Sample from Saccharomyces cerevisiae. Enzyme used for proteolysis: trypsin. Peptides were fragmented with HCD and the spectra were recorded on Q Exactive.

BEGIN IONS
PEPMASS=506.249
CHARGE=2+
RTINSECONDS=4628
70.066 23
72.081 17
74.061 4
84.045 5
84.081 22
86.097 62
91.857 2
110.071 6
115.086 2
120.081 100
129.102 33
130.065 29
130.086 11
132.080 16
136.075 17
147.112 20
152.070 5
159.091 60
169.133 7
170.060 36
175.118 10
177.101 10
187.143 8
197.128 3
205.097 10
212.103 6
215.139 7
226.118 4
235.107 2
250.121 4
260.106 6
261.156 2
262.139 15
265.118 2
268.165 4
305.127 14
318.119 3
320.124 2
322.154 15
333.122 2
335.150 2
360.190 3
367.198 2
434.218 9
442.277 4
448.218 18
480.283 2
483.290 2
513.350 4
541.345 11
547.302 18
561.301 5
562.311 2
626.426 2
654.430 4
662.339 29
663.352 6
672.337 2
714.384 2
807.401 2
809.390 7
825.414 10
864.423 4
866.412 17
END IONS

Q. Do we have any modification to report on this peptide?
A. No.

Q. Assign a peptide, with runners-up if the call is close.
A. WYTLWDK [0.99]

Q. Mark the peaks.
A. y1 147.112; y2 262.139; y3 448.218; y4 561.301; y6 825.414; y1-H2O 129.102; y1-NH3 130.086; y6-H2O 807.401; a2 322.154; imm. T 74.061; imm. K-NH3 84.081; imm. L/I 86.097; imm. Y 136.075; imm. W 159.091

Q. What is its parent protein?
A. Zinc-dependent endopolyphosphatase (PPN2, P40152), residues 257 to 263.

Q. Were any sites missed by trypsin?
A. None were missed.